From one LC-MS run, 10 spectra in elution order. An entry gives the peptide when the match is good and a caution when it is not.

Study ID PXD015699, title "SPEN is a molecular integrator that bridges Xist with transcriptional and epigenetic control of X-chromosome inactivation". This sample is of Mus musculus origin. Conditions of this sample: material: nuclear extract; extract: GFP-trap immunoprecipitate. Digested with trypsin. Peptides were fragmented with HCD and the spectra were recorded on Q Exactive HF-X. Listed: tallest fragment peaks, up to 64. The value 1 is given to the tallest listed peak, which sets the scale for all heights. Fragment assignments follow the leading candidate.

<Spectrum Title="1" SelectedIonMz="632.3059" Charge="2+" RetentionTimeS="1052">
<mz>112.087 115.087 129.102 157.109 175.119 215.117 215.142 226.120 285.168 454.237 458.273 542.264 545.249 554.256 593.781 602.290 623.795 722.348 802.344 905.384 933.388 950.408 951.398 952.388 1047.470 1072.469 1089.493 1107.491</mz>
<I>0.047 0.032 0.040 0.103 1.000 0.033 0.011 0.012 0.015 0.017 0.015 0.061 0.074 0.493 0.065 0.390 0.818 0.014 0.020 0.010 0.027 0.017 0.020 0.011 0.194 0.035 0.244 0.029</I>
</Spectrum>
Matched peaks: y1+ at 175.119 | y5+ at 722.348 | y8+ at 1107.491 | y8++ at 554.256 | b2+ at 285.168 | b4+ at 542.264 | b6+ at 802.344 | b7+ at 933.388 | b8+ at 1089.493 | b8++ at 545.249 | y1-H2O+ at 157.109 | b8-NH3+ at 1072.469 | precursor-NH3++ at 623.795 | R-NH3 immonium at 112.087
Plausible peptides:
* RQQEEMMRR, probability 99%
Molecular formula: C48H86N20O16S2 | Organism: Mus musculus

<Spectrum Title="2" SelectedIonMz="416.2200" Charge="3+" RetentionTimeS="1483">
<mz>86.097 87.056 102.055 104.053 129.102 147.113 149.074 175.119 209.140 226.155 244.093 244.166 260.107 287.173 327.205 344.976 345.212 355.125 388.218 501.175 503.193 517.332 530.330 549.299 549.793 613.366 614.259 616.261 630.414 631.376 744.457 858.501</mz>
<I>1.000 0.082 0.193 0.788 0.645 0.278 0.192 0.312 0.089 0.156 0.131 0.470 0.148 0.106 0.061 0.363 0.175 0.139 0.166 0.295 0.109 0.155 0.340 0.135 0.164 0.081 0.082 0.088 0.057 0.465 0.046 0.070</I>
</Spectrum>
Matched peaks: y1+ at 147.113 | y2+ at 244.166 | y3+ at 345.212 | y5+ at 530.330 | y6+ at 631.376 | y7+ at 744.457 | y8+ at 858.501 | b2+ at 260.107 | b4+ at 503.193 | y1-H2O+ at 129.102 | y2-H2O+ at 226.155 | y3-H2O+ at 327.205 | y6-H2O+ at 613.366 | y10-H2O++ at 549.299 | y10-NH3++ at 549.793 | internal EN at 244.093 | internal TGK at 287.173 | internal TGKT at 388.218 | L/I immonium at 86.097 | N immonium at 87.056 | E immonium at 102.055 | M immonium at 104.053
Plausible peptides:
* MQENITGKTPK, probability 99%
Molecular formula: C52H91N15O18S | Organism: Mus musculus

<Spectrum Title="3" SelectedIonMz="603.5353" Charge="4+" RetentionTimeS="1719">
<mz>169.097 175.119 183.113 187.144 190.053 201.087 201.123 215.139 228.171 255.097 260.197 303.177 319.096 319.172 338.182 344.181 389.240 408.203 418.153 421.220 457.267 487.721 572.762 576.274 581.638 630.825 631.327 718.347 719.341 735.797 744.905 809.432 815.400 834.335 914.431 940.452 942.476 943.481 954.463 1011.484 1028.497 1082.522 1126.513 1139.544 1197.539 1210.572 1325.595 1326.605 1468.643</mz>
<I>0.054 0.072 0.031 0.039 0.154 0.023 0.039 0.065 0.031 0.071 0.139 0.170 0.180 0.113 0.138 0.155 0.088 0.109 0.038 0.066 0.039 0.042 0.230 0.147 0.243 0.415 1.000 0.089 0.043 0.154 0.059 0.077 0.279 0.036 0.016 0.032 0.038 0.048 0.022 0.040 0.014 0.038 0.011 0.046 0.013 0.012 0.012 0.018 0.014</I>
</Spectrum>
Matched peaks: y1+ at 175.119 | y2+ at 303.177 | y5+ at 576.274 | y7+ at 718.347 | y8+ at 815.400 | y8++ at 408.203 | b12+ at 1139.544 | y11-NH3+ at 1126.513 | y13-H2O+ at 1325.595 | y18-NH3++ at 940.452 | y13-H2O+ isotope at 1326.605
Plausible peptides:
* AAEDAGPAQTRAEEAQPAAGTDQR, probability 90%
Molecular formula: C96H155N33O40 | Organism: Mus musculus

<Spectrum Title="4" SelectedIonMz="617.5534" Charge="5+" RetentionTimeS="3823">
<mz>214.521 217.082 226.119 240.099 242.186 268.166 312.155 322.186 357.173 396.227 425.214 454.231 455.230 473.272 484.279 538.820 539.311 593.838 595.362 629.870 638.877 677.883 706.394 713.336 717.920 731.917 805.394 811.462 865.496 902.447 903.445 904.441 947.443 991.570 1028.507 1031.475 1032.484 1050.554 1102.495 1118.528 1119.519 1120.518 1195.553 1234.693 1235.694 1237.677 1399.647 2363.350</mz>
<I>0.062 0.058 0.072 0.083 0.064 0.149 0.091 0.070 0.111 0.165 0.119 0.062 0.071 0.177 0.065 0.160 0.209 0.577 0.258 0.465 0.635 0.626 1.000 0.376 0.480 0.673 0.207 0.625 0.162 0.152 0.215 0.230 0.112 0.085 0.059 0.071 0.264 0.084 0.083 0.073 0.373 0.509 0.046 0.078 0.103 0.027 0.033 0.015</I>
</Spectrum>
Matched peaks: y10++ at 593.838 | y10+++ at 396.227 | y12++ at 677.883 | y13++ at 706.394 | y15++ at 811.462 | b11++ at 538.820 | b12++ at 595.362 | b13++ at 638.877 | b14++ at 731.917 | b17++ at 865.496 | b10-H2O++ at 473.272 | b13-H2O++ at 629.870 | internal PQ at 226.119 | internal GPL at 268.166
Plausible peptides:
* RAIRPGTGGPLLSWPLGPAPPPRPPQLER, probability 90%
Molecular formula: C141H227N43O35 | Organism: Mus musculus
Likely interfering peptide: KLPLGFTFSFPCHQTK [z=3] - b2+ at 242.186 | y6+ at 713.336 | y8+ at 947.443 | y10+ at 1195.553 | y12+ at 1399.647

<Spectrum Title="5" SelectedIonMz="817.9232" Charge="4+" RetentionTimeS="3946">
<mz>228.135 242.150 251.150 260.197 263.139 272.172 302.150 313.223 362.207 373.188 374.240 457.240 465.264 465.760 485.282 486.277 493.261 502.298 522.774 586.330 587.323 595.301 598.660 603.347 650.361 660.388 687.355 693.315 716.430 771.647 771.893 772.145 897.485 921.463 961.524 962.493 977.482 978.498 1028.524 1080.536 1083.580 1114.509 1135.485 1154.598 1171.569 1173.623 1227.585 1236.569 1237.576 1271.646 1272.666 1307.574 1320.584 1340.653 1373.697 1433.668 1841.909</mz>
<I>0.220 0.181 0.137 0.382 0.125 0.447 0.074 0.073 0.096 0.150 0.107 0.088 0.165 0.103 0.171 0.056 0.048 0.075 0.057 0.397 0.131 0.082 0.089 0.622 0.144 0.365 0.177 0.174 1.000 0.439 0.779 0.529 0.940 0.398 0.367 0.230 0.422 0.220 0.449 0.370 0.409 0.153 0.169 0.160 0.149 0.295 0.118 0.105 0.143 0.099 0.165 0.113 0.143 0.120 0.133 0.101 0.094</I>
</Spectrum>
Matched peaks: y2+ at 260.197 | y8++ at 465.264 | y9++ at 522.774 | y11+ at 1272.666 | y12+ at 1373.697 | y12++ at 687.355 | y17+++ at 650.361 | y26+++ at 1028.524 | y26++++ at 771.647 | b8+ at 962.493 | b11+ at 1320.584 | b12+ at 1433.668 | y26++++ isotope at 771.893 | y26++++ 2nd isotope at 772.145
Plausible peptides:
* GKPNWEHLNEDLHVLITVEDAQNRAEIK, probability 90%
Molecular formula: C143H226N42O46 | Organism: Mus musculus

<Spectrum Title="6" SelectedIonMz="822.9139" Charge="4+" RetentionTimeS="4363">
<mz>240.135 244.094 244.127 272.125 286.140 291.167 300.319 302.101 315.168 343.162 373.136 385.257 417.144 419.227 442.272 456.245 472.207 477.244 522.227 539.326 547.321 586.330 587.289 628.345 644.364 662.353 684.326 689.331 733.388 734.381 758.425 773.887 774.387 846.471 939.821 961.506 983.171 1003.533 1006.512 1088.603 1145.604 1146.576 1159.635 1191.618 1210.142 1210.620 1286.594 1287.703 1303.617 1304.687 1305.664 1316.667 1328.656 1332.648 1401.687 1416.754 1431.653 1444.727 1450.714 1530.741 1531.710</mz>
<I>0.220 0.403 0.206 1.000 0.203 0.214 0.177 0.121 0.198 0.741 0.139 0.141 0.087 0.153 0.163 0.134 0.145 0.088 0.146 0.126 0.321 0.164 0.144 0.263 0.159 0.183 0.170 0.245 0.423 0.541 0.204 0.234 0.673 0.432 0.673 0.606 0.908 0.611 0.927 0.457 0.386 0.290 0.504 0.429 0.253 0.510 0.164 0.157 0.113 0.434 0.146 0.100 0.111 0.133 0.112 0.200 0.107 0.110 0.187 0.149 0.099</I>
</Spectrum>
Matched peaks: y3+ at 291.167 | y4+ at 419.227 | y5+ at 547.321 | y6+ at 662.353 | y7+ at 733.388 | y8+ at 846.471 | y10+ at 1088.603 | y11+ at 1159.635 | y12++ at 644.364 | y14++ at 758.425 | y19++ at 1003.533 | y21++ at 1145.604 | y26+++ at 939.821 | y28+++ at 1006.512 | b3+ at 272.125 | b4+ at 343.162 | b5+ at 472.207 | a3+ at 244.127 | a4+ at 315.168 | internal DVA at 286.140 | internal EGD at 302.101 | internal AEGD at 373.136
Plausible peptides:
* GDVAEGDLIEHFSQFGAVEKAEIIADKQSGK, probability 99%
Molecular formula: C144H226N38O50 | Organism: Mus musculus

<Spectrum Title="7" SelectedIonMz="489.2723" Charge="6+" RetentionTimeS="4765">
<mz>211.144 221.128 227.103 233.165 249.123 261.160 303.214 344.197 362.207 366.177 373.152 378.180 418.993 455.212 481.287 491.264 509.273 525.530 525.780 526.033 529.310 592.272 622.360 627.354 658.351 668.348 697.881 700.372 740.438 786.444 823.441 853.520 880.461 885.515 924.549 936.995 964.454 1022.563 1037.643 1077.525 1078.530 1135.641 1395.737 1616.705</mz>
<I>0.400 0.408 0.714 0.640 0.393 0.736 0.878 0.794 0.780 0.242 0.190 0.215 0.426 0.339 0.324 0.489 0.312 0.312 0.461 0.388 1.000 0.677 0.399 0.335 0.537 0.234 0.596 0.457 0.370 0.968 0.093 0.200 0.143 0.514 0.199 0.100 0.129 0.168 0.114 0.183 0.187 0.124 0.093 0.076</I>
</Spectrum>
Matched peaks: y2+ at 303.214 | y4+ at 529.310 | y5+ at 658.351 | y6+ at 786.444 | y7+ at 885.515 | y8+ at 1022.563 | y9+ at 1135.641 | y11++ at 697.881 | y14++ at 880.461 | y15++ at 936.995 | y17+++ at 700.372 | b2+ at 261.160 | b3+ at 362.207 | b4+ at 509.273 | b5+ at 622.360 | b3-H2O+ at 344.197 | b4-H2O+ at 491.264 | a2+ at 233.165 | internal LP at 211.144 | internal FT-CO at 221.128 | internal PE at 227.103 | internal FT at 249.123 | internal IDH at 366.177 | internal PEID at 455.212 | internal PEIDH at 592.272
Plausible peptides:
* LFTFLPLPEIDHIMQLHVKEPEKR, probability 99%
Molecular formula: C137H216N34O35S | Organism: Mus musculus

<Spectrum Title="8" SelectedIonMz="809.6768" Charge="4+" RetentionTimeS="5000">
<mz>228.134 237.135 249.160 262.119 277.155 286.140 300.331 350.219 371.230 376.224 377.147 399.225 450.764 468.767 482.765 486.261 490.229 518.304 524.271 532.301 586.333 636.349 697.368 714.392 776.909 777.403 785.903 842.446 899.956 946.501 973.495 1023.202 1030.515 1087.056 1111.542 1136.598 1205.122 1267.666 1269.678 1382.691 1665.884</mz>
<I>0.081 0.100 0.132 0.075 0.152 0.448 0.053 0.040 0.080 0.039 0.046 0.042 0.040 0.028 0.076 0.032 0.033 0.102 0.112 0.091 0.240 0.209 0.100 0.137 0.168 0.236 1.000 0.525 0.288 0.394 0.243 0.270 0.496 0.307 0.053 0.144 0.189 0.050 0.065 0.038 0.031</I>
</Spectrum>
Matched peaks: y7++ at 450.764 | y10++ at 636.349 | y13++ at 785.903 | y13+++ at 524.271 | y14++ at 842.446 | y15++ at 899.956 | y16++ at 973.495 | y17++ at 1030.515 | y18++ at 1087.056 | y19++ at 1136.598 | y20++ at 1205.122 | y24+++ at 946.501 | b3+ at 286.140 | b4+ at 399.225 | b5+ at 486.261 | b9++ at 482.765 | b10++ at 532.301 | b14++ at 776.909 | b15+ at 1665.884 | a4+ at 371.230 | internal IN at 228.134 | internal HV at 237.135 | internal NF at 262.119 | internal HVI at 350.219 | internal NFD at 377.147 | internal INFD at 490.229
Plausible peptides:
* GLDISNVKHVINFDLPSDIEEYVHRIGR, probability 90%
Molecular formula: C144H227N41O44

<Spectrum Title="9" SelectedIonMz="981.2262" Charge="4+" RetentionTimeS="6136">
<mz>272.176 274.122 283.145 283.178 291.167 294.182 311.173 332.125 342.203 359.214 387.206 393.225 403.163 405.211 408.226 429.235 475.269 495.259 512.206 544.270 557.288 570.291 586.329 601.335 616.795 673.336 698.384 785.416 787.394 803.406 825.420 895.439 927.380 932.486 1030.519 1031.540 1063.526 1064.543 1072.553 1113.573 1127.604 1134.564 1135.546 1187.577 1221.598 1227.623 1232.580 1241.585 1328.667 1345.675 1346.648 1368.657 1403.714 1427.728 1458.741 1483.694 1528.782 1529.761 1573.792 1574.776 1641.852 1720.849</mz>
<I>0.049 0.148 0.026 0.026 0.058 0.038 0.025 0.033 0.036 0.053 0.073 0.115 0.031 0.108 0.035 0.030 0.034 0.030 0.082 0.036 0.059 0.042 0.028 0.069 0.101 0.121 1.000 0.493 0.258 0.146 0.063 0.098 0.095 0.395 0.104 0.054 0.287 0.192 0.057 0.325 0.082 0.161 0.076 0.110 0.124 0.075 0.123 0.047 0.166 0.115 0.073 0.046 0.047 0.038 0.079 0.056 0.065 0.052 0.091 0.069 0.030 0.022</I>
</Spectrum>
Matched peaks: y8+ at 803.406 | y11+ at 1113.573 | y11++ at 557.288 | y12+ at 1227.623 | y13+ at 1328.667 | y14+ at 1427.728 | y15+ at 1528.782 | y16+ at 1641.852 | b8+ at 927.380 | y4-NH3+ at 429.235
Plausible peptides:
* VMYDFAAEPGNNELTVTEGEIITVTNPNVGGGWLEGK, probability 60%
Likely interfering peptide: MAAIGTDKELSDLLDFSAMFSPPVNSGK [z=3] - b3+ at 274.122 | y3+ at 291.167 | b4+ at 387.206 | y4+ at 405.211 | y6+ at 601.335 | y7+ at 698.384 | y8+ at 785.416 | y9+ at 932.486 | b10+ at 1030.519 | y10+ at 1063.526 | y11+ at 1134.564 | y12+ at 1221.598 | b12+ at 1232.580 | b13+ at 1345.675 | y13+ at 1368.657 | y14+ at 1483.694 | b16+ at 1720.849

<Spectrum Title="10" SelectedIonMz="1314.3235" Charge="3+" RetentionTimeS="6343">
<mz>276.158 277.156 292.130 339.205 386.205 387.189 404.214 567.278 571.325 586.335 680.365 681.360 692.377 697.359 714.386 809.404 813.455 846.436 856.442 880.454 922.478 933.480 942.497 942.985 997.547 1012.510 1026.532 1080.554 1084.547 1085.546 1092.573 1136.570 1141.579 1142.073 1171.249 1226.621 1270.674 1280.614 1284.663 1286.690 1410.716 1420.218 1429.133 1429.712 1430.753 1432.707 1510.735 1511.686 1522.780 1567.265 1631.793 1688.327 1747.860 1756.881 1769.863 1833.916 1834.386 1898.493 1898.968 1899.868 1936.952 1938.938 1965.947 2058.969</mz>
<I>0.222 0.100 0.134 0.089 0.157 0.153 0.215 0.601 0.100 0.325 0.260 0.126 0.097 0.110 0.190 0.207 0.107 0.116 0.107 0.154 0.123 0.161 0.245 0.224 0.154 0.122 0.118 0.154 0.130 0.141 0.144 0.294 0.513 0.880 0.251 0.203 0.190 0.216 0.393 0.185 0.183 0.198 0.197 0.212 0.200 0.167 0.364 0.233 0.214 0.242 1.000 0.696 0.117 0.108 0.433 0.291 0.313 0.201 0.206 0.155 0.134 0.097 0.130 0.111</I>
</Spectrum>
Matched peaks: y2+ at 276.158 | y3+ at 404.214 | y4+ at 567.278 | y5+ at 680.365 | y6+ at 809.404 | y7+ at 922.478 | y8+ at 1085.546 | b12++ at 692.377 | b17++ at 942.497 | b20++ at 1141.579 | y3-H2O+ at 386.205 | y3-NH3+ at 387.189 | y15-H2O+ at 1756.881 | b17-H2O++ at 933.480 | b26-NH3++ at 1420.218 | b20++ isotope at 1142.073
Plausible peptides:
* ALMDLLQLAREESAEGRPWDVSVAMSYLEIYQEK, probability 90%
Molecular formula: C174H274N44O56S2 | Organism: Mus musculus